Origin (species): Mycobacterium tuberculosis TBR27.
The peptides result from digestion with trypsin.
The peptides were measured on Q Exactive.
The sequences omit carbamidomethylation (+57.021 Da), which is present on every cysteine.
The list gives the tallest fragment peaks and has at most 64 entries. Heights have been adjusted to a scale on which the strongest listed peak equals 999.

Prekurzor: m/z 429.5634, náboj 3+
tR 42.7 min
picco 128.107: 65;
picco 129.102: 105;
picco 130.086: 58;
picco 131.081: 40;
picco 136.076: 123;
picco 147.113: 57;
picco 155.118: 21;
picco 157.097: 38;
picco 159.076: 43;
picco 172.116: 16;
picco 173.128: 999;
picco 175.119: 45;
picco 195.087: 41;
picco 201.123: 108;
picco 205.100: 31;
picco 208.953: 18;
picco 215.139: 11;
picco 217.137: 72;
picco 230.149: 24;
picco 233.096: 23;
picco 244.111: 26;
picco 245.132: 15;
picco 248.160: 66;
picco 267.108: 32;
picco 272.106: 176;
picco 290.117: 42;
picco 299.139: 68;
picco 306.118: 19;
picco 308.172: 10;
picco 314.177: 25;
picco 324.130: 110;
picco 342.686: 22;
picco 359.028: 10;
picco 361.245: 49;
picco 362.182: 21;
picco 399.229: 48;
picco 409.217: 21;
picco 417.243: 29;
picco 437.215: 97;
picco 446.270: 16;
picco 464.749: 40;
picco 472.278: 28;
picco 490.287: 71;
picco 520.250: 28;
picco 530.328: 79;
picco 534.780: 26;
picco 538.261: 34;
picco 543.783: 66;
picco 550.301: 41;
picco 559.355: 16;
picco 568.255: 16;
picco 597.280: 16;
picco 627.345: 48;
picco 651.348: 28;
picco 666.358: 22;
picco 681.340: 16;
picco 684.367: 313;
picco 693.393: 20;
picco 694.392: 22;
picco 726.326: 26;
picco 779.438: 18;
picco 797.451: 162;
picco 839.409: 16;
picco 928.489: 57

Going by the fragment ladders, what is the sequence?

With m/z 429.5634 and charge 3+, the precursor has a neutral mass of 1285.668 Da.

Stepping through the y ions from the C-terminus, beginning from water plus a proton (19.018):
y1 147.113: +128.095 = K
y2 248.160: +101.047 = T
y3 361.245: +113.085 = L/I
y4 490.287: +129.042 = E
y5 627.345: +137.058 = H
y6 684.367: +57.022 = G
y7 797.451: +113.084 = L/I
y8 928.489: +131.038 = M
The last y ion falls 358.19 short of MH+, which corresponds to an open gap

Partial sequence: [358.19 Da]MLGHELTK. Read L as L or I.

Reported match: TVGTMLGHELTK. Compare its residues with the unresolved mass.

- TVGT: calculated 358.185, observed 358.19
The peptide's calculated mass is 1285.670 Da.

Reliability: almost certain
Annotated peaks:
ion	m/z
y1-H2O	129.102
y1-NH3	130.086
int. GT-CO	131.081
y1	147.113
int. VG	157.097
int. GT	159.076
a2	173.128
int. GH	195.087
b2	201.123
int. TM-CO	205.100
int. LT	215.139
int. ML-CO	217.137
a3	230.149
int. TM	233.096
int. ML	245.132
y2	248.160
int. HE	267.108
int. GTM-H2O	272.106
int. GTM	290.117
int. GHE-H2O	306.118
int. LGH	308.172
y5++	314.177
int. GHE	324.130
y6++	342.686
y3	361.245
y7++	399.229
int. LGHE	437.215
y8++	464.749
y4-H2O	472.278
y4	490.287
y10-H2O++	534.780
y10++	543.783
y5	627.345
y6-H2O	666.358
y6	684.367
y7-H2O	779.438
y7	797.451
y8	928.489